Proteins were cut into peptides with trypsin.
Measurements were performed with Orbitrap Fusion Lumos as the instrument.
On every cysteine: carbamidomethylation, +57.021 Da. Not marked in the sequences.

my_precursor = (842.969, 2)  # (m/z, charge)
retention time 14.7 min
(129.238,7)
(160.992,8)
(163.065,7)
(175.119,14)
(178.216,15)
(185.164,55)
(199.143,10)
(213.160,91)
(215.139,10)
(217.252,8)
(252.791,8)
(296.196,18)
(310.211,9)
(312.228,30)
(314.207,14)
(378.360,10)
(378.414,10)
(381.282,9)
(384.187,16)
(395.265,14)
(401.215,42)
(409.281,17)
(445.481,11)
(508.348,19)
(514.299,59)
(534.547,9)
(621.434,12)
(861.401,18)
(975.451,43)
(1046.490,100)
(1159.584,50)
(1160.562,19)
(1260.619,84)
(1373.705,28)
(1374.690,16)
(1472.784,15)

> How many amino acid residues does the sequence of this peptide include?
Peptide length = 15 residues.

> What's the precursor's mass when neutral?
1683.923 Da, from (m/z − 1.00728) × 2.

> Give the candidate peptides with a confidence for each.
LVVLTIANTMDLPER
Match confidence: firm

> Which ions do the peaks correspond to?
175.119 -> y1, 185.164 -> a2, 199.143 -> int VV, 213.160 -> b2, 215.139 -> int LT, 296.196 -> int VLT-H2O, 312.228 -> b3, 314.207 -> int VLT, 384.187 -> y3-NH3, 401.215 -> y3, 508.348 -> b5-H2O, 514.299 -> y4, 621.434 -> b6-H2O, 861.401 -> y7, 975.451 -> y8, 1046.490 -> y9, 1159.584 -> y10, 1260.619 -> y11, 1373.705 -> y12, 1472.784 -> y13

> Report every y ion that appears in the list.
y1, y3, y4, y7, y8, y9, y10, y11, y12 and y13.

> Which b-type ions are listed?
b2 and b3.

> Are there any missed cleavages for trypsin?
Zero missed sites.

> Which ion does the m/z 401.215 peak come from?
m/z 401.215 = y3; the last 3 residues (PER), charge 1+.